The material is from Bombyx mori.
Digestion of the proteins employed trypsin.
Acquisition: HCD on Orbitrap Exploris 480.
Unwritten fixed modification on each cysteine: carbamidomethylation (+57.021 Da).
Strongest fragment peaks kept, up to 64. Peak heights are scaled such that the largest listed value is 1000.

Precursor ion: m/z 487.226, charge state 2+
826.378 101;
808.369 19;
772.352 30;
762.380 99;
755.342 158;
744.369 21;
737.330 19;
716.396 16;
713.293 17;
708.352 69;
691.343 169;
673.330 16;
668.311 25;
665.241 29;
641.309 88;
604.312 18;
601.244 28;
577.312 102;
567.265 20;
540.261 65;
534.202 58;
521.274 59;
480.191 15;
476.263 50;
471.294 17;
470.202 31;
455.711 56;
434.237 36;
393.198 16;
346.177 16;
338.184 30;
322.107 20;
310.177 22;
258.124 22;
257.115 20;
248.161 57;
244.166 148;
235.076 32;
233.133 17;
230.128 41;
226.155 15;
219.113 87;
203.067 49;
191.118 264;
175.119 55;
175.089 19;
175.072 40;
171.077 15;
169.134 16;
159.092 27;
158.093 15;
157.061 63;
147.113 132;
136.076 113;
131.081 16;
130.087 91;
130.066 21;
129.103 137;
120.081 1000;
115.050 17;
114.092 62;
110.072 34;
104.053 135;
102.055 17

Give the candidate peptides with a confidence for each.
FASM[Oxidation]SWTK (0.99)

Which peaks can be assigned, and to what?
* 104.053 = imm(M)
* 120.081 = imm(F)
* 129.103 = y1-H2O
* 130.087 = y1-NH3
* 147.113 = y1
* 159.092 = imm(W)
* 191.118 = a2
* 219.113 = b2
* 235.076 = int(SM[Oxidation])
* 248.161 = y2
* 322.107 = int(SM[Oxidation]S)
* 434.237 = y3
* 521.274 = y4
* 604.312 = y5-CH4SO
* 668.311 = y5
* 691.343 = y6-CH4SO
* 737.330 = y6-H2O
* 755.342 = y6
* 762.380 = y7-CH4SO
* 808.369 = y7-H2O
* 826.378 = y7

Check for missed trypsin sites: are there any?
No site was missed.

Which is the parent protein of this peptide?
Prolyl endopeptidase (A0A8R2LWT0), residues 231 to 238; the same sequence is also encoded elsewhere (other genes: 2).

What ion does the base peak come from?
The peak at m/z 120.081 is imm(F): the immonium ion of phenylalanine.